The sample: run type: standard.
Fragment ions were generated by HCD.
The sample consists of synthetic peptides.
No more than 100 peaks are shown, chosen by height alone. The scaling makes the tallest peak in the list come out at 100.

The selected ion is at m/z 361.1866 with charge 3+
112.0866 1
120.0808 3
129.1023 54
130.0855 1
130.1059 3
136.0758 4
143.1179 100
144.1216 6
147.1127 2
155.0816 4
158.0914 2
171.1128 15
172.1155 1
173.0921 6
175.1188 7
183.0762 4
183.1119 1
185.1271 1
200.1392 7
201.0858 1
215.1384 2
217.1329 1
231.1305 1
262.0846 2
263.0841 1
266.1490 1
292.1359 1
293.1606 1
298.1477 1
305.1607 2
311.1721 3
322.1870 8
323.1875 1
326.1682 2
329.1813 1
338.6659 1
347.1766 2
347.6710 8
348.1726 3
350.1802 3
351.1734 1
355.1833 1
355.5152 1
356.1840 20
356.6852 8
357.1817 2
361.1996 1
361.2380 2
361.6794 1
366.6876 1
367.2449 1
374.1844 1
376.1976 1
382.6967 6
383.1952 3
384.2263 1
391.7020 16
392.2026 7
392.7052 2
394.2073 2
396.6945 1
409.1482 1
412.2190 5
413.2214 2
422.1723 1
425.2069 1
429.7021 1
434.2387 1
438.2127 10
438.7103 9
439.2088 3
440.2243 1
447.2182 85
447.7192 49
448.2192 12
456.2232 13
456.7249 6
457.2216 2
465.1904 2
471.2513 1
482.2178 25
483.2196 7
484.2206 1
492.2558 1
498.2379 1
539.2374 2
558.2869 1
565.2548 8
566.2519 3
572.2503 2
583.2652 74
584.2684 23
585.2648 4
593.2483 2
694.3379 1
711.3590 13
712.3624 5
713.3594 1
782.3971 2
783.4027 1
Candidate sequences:
* GLEAKTC[+57.0215]FR	near certain
Mods: carbamidomethylation on C7
Calculated monoisotopic mass: 1080.5386 Da
Bonds covered: 7 of 8
Neutral mass: 1080.538 Da
What each peak is:
112.09  Imm-R-17
120.08  Imm-F
143.12  a(2)
144.12  a(2) M+1
158.09  y(1)-17
171.11  b(2)
172.12  b(2) M+1
173.09  internal EA-28
175.12  y(1)
183.08  internal EA-18
200.14  internal AK
201.09  internal EA
262.08  internal TC[+57.0215]
292.14  y(4)^2+
305.16  y(2)-17
311.17  internal EAK-18
322.19  y(2)
323.19  y(2) M+1
329.18  internal EAK
347.18  y(5)-18^2+
347.67  y(5)-17^2+
348.17  y(5)-17^2+ M+1
355.18  precursor-18^3+
355.52  precursor-17^3+
356.18  y(5)^2+
356.69  y(5)^2+ M+1
382.70  y(6)-18^2+
383.20  y(6)-18^2+ M+1
391.70  y(6)^2+
392.20  y(6)^2+ M+1
392.71  y(6)^2+ M+2
447.22  y(7)-18^2+
447.72  y(7)-18^2+ M+1
448.22  y(7)-18^2+ M+2
456.22  y(7)^2+
456.72  y(7)^2+ M+1
465.19  y(3)-17
482.22  y(3)
483.22  y(3) M+1
484.22  y(3) M+2
565.25  y(4)-18
583.27  y(4)
584.27  y(4) M+1
694.34  y(5)-17
711.36  y(5)
712.36  y(5) M+1
713.36  y(5) M+2
782.40  y(6)
783.40  y(6) M+1